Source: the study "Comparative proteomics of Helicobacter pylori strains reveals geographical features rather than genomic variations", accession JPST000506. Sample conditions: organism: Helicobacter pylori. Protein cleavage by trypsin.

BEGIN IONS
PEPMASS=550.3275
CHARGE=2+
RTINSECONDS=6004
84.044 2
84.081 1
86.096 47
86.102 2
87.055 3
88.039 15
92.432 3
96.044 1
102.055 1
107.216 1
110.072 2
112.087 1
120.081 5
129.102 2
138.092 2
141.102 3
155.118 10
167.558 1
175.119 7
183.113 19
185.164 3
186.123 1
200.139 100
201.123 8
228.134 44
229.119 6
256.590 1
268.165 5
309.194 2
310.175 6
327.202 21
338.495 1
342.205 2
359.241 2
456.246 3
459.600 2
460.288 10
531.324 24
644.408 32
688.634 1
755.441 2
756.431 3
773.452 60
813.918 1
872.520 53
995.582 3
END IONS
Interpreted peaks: 175.119 (y_1 +R), 359.241 (y_3 +LA), 460.288 (y_4 +T), 531.324 (y_5 +A), 644.408 (y_6 +L), 773.452 (y_7 +E), 872.520 (y_8 +V), 228.134 (b_2 +NL), 327.202 (b_3 +V), 456.246 (b_4 +E), 755.441 (y_7-H2O), 756.431 (y_7-NH3), 309.194 (b_3-H2O), 310.175 (b_3-NH3), 87.055 (a_1), 200.139 (a_2), 201.123 (VE-CO internal), 229.119 (VE internal), 342.205 (LVE internal), 84.044 (imm E-H2O), 86.096 (imm L/I), 102.055 (imm E), 112.087 (imm R-NH3)
What it could be:
#1 NLVELATLAR (confidence 99%)
Elemental formula: C48H86N14O15
Calculated monoisotopic mass: 1098.6397 Da
Error: +0.7 ppm
Bonds covered: 7 of 9
Organism: Helicobacter pylori
Neutral mass: 1098.640 Da
Stretches of unproven order: N1-L2, L8-A9